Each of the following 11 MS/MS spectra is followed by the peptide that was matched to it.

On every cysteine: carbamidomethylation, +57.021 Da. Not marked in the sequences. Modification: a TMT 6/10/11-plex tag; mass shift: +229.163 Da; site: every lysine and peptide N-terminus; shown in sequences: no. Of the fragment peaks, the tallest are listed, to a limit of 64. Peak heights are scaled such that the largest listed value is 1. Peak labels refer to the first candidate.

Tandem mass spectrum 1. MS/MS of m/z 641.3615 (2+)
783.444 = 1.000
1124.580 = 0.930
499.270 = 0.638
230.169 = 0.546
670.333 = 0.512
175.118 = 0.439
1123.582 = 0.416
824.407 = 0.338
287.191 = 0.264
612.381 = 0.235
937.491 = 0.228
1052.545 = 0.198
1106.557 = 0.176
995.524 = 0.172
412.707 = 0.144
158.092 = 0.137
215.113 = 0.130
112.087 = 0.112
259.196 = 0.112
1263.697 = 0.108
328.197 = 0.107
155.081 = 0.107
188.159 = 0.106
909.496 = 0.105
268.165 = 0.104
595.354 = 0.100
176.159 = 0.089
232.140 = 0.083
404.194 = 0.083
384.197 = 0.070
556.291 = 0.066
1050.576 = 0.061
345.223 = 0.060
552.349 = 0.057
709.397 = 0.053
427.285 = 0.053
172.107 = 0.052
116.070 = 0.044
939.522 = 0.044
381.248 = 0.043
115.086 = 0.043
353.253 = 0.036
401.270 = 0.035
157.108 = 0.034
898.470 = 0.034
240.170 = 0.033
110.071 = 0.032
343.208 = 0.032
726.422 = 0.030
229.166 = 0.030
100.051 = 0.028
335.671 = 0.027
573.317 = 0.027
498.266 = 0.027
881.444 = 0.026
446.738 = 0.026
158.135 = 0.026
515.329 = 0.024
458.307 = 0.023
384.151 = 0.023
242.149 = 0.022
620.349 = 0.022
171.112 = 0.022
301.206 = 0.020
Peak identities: 112.087 [immonium R-NH3]; 155.081 [int(PG)]; 157.108 [y1-H2O]; 158.092 [y1-NH3]; 171.112 [int(GL)]; 175.118 [y1]; 215.113 [y2-NH3]; 230.169 [intact tag]; 232.140 [y2]; 259.196 [a1]; 268.165 [int(PGL)]; 287.191 [b1]; 328.197 [y3-NH3]; 345.223 [y3]; 381.248 [int(PGLL)]; 384.151 [int(PDGN)]; 458.307 [y4]; 498.266 [y10^2+]; 499.270 [b3]; 515.329 [y5]; 556.291 [b4]; 595.354 [y6-NH3]; 612.381 [y6]; 670.333 [b5]; 709.397 [y7-NH3]; 726.422 [y7]; 783.444 [y8]; 824.407 [b7]; 881.444 [y9-NH3]; 898.470 [y9]; 909.496 [a8]; 937.491 [b8]; 995.524 [y10]; 1050.576 [b9]
Match: GPDGNPGLLGR [almost certain, 99%]
Modified residues: only the fixed ones
Backbone bonds with an ion: 10 of 10
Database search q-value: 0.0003
Observed mass: 1280.708 Da
Residues the ladder does not order: none

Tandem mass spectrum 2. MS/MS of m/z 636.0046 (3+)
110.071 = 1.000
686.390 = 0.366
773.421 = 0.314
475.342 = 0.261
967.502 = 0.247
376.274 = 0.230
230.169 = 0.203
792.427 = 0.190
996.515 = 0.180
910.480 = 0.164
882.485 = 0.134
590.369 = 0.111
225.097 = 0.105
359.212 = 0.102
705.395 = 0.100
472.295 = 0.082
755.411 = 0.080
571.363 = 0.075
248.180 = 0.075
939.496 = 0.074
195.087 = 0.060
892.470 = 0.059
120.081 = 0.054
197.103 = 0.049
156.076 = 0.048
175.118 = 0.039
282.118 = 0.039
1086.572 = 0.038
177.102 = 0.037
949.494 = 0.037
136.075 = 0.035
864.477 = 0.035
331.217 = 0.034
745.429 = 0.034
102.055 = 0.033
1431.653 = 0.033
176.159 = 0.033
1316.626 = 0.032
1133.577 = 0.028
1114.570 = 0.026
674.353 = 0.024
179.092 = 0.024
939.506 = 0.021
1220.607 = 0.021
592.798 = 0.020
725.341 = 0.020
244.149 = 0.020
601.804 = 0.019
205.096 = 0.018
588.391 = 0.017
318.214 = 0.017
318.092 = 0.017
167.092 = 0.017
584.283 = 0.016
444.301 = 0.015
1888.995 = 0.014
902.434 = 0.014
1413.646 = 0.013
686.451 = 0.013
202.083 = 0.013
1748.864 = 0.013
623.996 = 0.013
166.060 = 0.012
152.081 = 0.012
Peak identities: 102.055 [immonium E]; 110.071 [immonium H]; 120.081 [immonium F]; 167.092 [int(HG-CO)]; 177.102 [int(GF-CO)]; 195.087 [int(HG)]; 197.103 [int(SH-CO)]; 205.096 [int(GF)]; 225.097 [int(SH)]; 230.169 [intact tag]; 282.118 [int(SHG)]; 318.092 [int(SDD)]; 331.217 [a1]; 359.212 [b1]; 376.274 [y1]; 444.301 [a2]; 472.295 [b2]; 475.342 [y2]; 571.363 [b3]; 590.369 [y3]; 601.804 [y9-H2O^2+]; 686.390 [b4]; 705.395 [y4]; 745.429 [a5]; 755.411 [b5-H2O]; 773.421 [b5]; 792.427 [y5]; 882.485 [a6]; 892.470 [b6-H2O]; 910.480 [b6]; 939.496 [y6]; 939.506 [a7]; 949.494 [b7-H2O]; 967.502 [b7]; 996.515 [y7]; 1086.572 [a8]; 1114.570 [b8]; 1133.577 [y8]; 1220.607 [y9]; 1316.626 [b10]; 1413.646 [b11-H2O]; 1431.653 [b11]
Match: EIVDSHGFSDDVK [almost certain, 99%]
Modified residues: only the fixed ones
Backbone bonds with an ion: 12 of 12
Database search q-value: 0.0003
Observed mass: 1904.992 Da
Residues the ladder does not order: none

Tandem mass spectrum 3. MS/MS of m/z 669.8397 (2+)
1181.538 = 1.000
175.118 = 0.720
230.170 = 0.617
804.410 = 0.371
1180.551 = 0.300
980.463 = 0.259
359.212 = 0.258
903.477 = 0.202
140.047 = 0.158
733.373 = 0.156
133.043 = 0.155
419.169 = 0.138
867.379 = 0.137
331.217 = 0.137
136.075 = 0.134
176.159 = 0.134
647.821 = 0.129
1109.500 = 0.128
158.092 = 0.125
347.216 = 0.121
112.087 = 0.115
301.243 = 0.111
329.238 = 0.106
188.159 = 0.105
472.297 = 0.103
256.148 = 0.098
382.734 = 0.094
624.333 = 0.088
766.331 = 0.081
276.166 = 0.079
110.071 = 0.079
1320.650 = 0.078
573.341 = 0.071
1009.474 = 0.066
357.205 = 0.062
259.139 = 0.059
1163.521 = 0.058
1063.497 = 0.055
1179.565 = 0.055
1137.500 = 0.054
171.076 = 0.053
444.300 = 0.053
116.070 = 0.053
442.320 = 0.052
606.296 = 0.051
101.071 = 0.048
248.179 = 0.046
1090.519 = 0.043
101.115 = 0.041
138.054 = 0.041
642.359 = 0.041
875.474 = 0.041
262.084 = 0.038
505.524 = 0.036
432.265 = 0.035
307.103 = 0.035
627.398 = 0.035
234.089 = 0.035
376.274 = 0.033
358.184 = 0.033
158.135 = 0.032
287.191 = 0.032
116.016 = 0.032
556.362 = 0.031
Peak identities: 112.087 [immonium R-NH3]; 133.043 [immonium C(cam)]; 158.092 [y1-NH3]; 175.118 [y1]; 230.170 [intact tag]; 259.139 [y2-NH3]; 276.166 [y2]; 331.217 [a1]; 359.212 [b1]; 419.169 [y3-NH3]; 444.300 [a2]; 472.297 [b2]; 573.341 [b3]; 606.296 [y5]; 733.373 [b4]; 766.331 [y6]; 804.410 [b5]; 867.379 [y7]; 903.477 [b6]; 980.463 [y8]
Match: ELTCAVCTR [almost certain, 99%]
Modified residues: only the fixed ones
Backbone bonds with an ion: 8 of 8
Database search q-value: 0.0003
Observed mass: 1337.665 Da
Residues the ladder does not order: none

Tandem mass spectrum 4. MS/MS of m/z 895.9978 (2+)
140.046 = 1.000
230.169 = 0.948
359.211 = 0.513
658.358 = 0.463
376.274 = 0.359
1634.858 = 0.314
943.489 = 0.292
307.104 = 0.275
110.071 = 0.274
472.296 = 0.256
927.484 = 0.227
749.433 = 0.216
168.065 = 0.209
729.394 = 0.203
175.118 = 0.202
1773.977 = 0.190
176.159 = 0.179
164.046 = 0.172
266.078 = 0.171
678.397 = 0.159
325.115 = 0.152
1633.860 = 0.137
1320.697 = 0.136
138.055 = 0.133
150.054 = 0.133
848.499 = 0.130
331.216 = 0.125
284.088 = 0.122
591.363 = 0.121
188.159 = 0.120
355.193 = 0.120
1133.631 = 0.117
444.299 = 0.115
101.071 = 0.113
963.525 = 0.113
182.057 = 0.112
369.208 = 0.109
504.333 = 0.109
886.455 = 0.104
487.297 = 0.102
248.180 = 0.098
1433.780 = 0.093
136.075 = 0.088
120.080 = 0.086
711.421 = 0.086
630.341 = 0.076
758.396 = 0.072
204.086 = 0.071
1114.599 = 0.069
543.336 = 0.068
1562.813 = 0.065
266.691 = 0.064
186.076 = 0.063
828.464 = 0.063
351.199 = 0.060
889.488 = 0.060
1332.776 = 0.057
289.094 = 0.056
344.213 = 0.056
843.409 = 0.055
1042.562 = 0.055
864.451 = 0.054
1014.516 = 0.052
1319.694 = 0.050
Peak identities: 101.071 [immonium Q]; 230.169 [intact tag]; 331.216 [a1]; 359.211 [b1]; 376.274 [y1]; 444.299 [a2]; 472.296 [b2]; 504.333 [y2]; 543.336 [b3]; 591.363 [y3]; 658.358 [b4]; 678.397 [y4]; 729.394 [b5]; 749.433 [y5]; 828.464 [b6]; 848.499 [y6]; 943.489 [b7]; 963.525 [y7]; 1042.562 [b8]; 1133.631 [y9]; 1319.694 [y11]
Match: EIADAVDVASSQK [almost certain, 99%]
Modified residues: only the fixed ones
Backbone bonds with an ion: 12 of 12
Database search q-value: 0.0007
Observed mass: 1789.981 Da
Residues the ladder does not order: none

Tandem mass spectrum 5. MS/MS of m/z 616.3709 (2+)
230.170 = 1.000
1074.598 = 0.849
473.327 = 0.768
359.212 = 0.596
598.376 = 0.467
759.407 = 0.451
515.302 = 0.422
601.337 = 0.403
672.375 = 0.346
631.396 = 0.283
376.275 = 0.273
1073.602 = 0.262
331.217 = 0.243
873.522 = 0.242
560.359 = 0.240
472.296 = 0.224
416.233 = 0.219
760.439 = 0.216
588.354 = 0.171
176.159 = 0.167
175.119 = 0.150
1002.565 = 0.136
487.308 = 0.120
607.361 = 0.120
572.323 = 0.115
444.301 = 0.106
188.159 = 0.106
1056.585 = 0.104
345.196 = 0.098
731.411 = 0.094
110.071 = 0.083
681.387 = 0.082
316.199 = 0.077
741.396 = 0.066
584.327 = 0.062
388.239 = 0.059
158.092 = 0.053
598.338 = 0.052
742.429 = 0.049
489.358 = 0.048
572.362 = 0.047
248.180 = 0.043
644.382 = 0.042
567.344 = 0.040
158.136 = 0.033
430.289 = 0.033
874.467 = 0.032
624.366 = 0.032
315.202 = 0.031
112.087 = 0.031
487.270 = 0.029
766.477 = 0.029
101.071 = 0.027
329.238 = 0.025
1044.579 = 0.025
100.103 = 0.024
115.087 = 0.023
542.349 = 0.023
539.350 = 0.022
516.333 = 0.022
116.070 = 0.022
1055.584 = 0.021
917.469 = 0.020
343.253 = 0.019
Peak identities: 230.170 [intact tag]; 316.199 [y4^2+]; 331.217 [a1]; 359.212 [b1]; 376.275 [y1]; 444.301 [a2]; 472.296 [b2]; 473.327 [y2]; 542.349 [y3-H2O]; 560.359 [y3]; 601.337 [b3]; 607.361 [parent-H2O^2+]; 631.396 [y4]; 644.382 [a4]; 672.375 [b4]; 731.411 [a5]; 741.396 [b5-H2O]; 742.429 [y5-H2O]; 759.407 [b5]; 760.439 [y5]; 873.522 [y6]
Match: EIEASPK [almost certain, 99%]
Modified residues: only the fixed ones
Backbone bonds with an ion: 6 of 6
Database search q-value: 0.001
Observed mass: 1230.727 Da
Residues the ladder does not order: none

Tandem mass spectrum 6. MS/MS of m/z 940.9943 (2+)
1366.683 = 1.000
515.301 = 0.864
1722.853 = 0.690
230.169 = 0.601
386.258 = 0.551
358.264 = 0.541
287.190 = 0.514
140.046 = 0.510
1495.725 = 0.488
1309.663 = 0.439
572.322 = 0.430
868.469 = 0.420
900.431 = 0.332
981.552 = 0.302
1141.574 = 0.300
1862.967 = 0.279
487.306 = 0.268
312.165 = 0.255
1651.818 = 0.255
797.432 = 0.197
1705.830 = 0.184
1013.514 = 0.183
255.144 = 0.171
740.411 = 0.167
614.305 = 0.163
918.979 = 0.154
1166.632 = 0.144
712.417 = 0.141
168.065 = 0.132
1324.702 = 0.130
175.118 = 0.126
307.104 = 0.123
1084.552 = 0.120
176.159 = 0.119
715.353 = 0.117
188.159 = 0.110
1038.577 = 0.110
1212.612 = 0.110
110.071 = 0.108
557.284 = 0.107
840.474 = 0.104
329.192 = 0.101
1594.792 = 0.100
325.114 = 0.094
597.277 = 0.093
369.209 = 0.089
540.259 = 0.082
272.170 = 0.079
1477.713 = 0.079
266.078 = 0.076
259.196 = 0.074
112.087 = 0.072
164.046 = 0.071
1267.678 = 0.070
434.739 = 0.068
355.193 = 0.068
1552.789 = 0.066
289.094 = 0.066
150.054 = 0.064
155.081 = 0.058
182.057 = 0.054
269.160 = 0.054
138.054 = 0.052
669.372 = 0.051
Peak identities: 112.087 [immonium R-NH3]; 155.081 [int(GP)]; 175.118 [y1]; 230.169 [intact tag]; 255.144 [y2-NH3]; 259.196 [a1]; 272.170 [y2]; 287.190 [b1]; 312.165 [y3-NH3]; 329.192 [y3]; 358.264 [a2]; 386.258 [b2]; 487.306 [a3]; 515.301 [b3]; 540.259 [y5-NH3]; 557.284 [y5]; 572.322 [b4]; 597.277 [y6-NH3]; 614.305 [y6]; 669.372 [b5]; 712.417 [a6]; 715.353 [y7]; 740.411 [b6]; 797.432 [b7]; 840.474 [a8]; 868.469 [b8]; 900.431 [y9]; 981.552 [b9]; 1013.514 [y10]; 1038.577 [b10]; 1084.552 [y11]; 1141.574 [y12]; 1166.632 [b11]; 1212.612 [y13]; 1267.678 [b12]; 1309.663 [y14]; 1324.702 [b13]; 1366.683 [y15]; 1477.713 [y16-H2O]; 1495.725 [y16]; 1552.789 [b15]; 1594.792 [y17]
Match: GVEGPAGAIGQTGPMGPR [almost certain, 99%]
Modified residues: only the fixed ones
Backbone bonds with an ion: 16 of 17
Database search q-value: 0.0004
Observed mass: 1879.974 Da
Residues the ladder does not order: P14-M15

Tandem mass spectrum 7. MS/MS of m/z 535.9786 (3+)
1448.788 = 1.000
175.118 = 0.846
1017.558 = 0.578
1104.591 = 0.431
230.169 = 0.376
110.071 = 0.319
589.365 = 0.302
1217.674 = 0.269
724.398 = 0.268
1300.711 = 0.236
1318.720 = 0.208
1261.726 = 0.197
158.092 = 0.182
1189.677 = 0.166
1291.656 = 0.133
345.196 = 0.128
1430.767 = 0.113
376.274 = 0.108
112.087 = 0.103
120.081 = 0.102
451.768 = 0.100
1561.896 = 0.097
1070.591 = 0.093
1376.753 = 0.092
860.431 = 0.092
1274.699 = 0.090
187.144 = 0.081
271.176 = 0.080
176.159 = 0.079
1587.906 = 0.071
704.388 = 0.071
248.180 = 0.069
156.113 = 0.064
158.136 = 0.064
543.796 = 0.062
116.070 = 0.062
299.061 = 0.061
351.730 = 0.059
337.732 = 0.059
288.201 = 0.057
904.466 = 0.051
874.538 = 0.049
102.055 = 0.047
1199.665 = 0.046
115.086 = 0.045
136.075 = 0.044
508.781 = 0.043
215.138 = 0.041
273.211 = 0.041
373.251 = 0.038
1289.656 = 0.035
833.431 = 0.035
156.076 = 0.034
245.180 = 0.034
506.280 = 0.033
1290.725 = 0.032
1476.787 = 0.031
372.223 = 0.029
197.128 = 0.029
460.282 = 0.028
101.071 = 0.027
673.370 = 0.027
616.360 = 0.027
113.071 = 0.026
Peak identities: 102.055 [immonium E]; 112.087 [immonium R-NH3]; 158.092 [y1-NH3]; 175.118 [y1]; 187.144 [int(LT-CO)]; 197.128 [int(LT-H2O)]; 215.138 [int(LT)]; 230.169 [intact tag]; 271.176 [y2-NH3]; 288.201 [y2]; 345.196 [b1]; 351.730 [b2^2+]; 372.223 [y3-NH3]; 451.768 [b4^2+]; 543.796 [b6-H2O^2+]; 589.365 [y5]; 673.370 [int(KAED)]; 704.388 [y6]; 833.431 [y7]; 904.466 [y8]; 1017.558 [b5]; 1104.591 [b6]; 1189.677 [a7]; 1199.665 [b7-H2O]; 1217.674 [b7]; 1261.726 [y9]; 1290.725 [a8]; 1300.711 [b8-H2O]; 1318.720 [b8]
Match: DKAEDSLTLR [almost certain, 99%]
Modified residues: only the fixed ones
Backbone bonds with an ion: 9 of 9
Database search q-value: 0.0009
Observed mass: 1604.914 Da
Residues the ladder does not order: none

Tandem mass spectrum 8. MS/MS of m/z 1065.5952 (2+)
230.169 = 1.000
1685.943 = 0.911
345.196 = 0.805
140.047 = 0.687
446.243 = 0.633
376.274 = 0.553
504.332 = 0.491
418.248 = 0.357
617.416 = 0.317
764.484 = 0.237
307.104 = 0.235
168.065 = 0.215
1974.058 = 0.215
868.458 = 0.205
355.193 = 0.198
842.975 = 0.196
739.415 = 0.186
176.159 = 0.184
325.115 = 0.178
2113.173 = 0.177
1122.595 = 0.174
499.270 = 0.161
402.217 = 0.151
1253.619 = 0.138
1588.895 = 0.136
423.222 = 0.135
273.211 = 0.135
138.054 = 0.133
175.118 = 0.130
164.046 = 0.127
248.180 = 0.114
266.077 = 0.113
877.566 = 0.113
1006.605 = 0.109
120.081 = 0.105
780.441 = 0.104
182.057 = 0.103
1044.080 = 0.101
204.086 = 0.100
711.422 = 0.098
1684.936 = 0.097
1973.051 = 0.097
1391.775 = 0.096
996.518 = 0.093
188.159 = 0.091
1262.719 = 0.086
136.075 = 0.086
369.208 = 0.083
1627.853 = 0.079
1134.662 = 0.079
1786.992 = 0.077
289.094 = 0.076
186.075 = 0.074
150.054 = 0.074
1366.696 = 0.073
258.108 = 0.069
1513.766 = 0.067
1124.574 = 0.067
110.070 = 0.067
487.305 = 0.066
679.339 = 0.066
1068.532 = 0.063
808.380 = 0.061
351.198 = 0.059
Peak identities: 120.081 [immonium F]; 230.169 [intact tag]; 258.108 [int(EQ)]; 345.196 [b1]; 376.274 [y1]; 418.248 [a2]; 423.222 [int(PPVE)]; 446.243 [b2]; 487.305 [y2-NH3]; 504.332 [y2]; 617.416 [y3]; 679.339 [int(PPVEQQ)]; 711.422 [a5]; 739.415 [b5]; 764.484 [y4]; 842.975 [y12^2+]; 868.458 [b6]; 877.566 [y5]; 996.518 [b7]; 1006.605 [y6]; 1124.574 [b8]; 1134.662 [y7]; 1253.619 [b9]; 1262.719 [y8]; 1366.696 [b10]; 1391.775 [y9]; 1513.766 [b11]; 1684.936 [y12]
Match: DTPPVEQQELFIQK [almost certain, 99%]
Modified residues: only the fixed ones
Backbone bonds with an ion: 11 of 13
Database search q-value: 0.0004
Observed mass: 2129.176 Da
Residues the ladder does not order: P3-V5

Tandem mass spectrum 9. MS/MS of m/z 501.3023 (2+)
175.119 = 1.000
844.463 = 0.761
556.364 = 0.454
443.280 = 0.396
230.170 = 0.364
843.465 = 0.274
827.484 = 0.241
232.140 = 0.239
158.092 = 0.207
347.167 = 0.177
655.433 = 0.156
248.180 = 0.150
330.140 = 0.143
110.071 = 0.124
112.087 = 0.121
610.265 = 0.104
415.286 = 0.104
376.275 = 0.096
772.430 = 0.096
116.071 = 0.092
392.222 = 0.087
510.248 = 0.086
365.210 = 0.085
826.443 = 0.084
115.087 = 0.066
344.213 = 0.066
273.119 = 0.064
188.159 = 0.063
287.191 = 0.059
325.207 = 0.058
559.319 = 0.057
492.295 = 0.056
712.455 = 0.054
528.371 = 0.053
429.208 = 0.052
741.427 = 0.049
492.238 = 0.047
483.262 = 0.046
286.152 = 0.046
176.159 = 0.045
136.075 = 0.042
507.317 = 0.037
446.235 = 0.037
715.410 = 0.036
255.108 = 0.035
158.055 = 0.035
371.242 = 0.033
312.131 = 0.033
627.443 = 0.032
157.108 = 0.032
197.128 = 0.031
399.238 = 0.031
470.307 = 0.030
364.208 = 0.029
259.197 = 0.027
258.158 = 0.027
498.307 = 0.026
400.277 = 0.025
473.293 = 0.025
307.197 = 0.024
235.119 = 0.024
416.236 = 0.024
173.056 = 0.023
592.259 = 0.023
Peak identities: 112.087 [immonium R-NH3]; 157.108 [y1-H2O]; 158.092 [y1-NH3]; 173.056 [int(GD)]; 175.119 [y1]; 230.170 [intact tag]; 259.197 [a1]; 273.119 [y2-NH3]; 287.191 [b1]; 330.140 [y3-NH3]; 344.213 [b2]; 347.167 [y3]; 415.286 [a3]; 429.208 [y4-NH3]; 443.280 [b3]; 446.235 [y4]; 492.295 [parent-H2O^2+]; 528.371 [a4]; 556.364 [b4]; 559.319 [y5]; 627.443 [a5]; 655.433 [b5]; 712.455 [b6]; 715.410 [y7]; 827.484 [b7]
Match: GGVIVGDR [almost certain, 99%]
Modified residues: only the fixed ones
Backbone bonds with an ion: 7 of 7
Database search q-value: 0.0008
Observed mass: 1000.590 Da
Residues the ladder does not order: none

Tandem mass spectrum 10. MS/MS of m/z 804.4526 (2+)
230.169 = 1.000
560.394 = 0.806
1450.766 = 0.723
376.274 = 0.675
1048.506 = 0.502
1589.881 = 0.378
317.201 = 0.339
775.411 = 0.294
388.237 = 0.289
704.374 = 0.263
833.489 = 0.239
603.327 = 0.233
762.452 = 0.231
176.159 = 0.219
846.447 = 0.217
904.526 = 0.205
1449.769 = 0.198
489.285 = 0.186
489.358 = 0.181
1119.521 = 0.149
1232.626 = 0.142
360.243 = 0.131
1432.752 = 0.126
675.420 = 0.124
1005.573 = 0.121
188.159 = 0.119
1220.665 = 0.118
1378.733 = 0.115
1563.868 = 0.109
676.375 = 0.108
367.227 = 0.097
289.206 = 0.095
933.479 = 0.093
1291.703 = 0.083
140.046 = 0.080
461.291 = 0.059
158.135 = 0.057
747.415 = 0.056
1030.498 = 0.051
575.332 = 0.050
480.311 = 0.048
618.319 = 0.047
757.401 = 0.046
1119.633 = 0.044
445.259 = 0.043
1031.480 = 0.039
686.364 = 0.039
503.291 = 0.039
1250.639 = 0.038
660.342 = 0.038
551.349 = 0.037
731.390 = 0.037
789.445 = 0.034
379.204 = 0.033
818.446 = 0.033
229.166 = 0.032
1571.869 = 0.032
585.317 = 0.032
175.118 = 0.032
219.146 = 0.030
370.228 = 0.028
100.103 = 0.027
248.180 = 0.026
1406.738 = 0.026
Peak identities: 230.169 [intact tag]; 289.206 [a1]; 317.201 [b1]; 360.243 [a2]; 370.228 [b2-H2O]; 376.274 [y1]; 388.237 [b2]; 461.291 [a3]; 489.285 [b3]; 489.358 [y2]; 503.291 [y8^2+]; 560.394 [y3]; 575.332 [a4]; 585.317 [b4-H2O]; 603.327 [b4]; 675.420 [y4]; 676.375 [a5]; 686.364 [b5-H2O]; 704.374 [b5]; 747.415 [a6]; 757.401 [b6-H2O]; 762.452 [y5]; 775.411 [b6]; 833.489 [y6]; 846.447 [b7]; 904.526 [y7]; 933.479 [b8]; 1005.573 [y8]; 1030.498 [b9-H2O]; 1031.480 [b9-NH3]; 1048.506 [b9]; 1220.665 [y10]; 1232.626 [b11]; 1291.703 [y11]
Match: SATNTAASDALK [almost certain, 99%]
Modified residues: only the fixed ones
Backbone bonds with an ion: 11 of 11
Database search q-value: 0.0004
Observed mass: 1606.891 Da
Residues the ladder does not order: none

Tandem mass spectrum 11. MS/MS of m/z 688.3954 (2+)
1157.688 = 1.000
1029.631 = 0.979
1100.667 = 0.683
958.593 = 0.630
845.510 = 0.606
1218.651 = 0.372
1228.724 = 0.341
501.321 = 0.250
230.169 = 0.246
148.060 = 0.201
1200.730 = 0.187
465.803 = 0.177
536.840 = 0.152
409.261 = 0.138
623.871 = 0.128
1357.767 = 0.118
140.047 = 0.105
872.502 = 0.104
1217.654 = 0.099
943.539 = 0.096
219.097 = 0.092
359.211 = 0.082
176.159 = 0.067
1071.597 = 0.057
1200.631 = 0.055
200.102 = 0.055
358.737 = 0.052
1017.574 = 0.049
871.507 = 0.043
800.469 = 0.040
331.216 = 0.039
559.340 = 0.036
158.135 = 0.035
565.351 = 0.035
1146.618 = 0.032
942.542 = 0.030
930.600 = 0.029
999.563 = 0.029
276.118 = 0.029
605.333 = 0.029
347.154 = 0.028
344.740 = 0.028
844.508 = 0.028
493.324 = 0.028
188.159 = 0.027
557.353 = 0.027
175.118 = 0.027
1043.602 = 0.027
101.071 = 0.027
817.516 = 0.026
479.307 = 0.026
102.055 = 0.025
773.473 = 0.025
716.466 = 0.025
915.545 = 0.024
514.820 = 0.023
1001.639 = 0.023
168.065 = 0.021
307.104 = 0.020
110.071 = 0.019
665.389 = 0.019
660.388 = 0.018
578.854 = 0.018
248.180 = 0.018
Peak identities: 102.055 [immonium E]; 148.060 [y1]; 200.102 [int(AAG)]; 219.097 [y2]; 230.169 [intact tag]; 276.118 [y3]; 331.216 [a1]; 347.154 [y4]; 359.211 [b1]; 716.466 [b2]; 817.516 [a3]; 845.510 [b3]; 930.600 [a4]; 958.593 [b4]; 999.563 [y8-H2O]; 1001.639 [a5]; 1017.574 [y8]; 1029.631 [b5]; 1100.667 [b6]; 1157.688 [b7]; 1200.730 [a8]; 1228.724 [b8]
Match: EKELAAGAE [almost certain, 99%]
Modified residues: only the fixed ones
Backbone bonds with an ion: 8 of 8
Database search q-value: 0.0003
Observed mass: 1374.776 Da
Residues the ladder does not order: none

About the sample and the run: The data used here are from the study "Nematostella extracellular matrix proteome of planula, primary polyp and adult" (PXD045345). The sample material stems from Nematostella vectensis. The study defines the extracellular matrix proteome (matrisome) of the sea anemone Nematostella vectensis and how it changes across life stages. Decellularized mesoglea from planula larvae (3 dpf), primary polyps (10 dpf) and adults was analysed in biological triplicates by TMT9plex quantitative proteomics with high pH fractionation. For digestion, trypsin was used. Analysis was carried out on Q Exactive.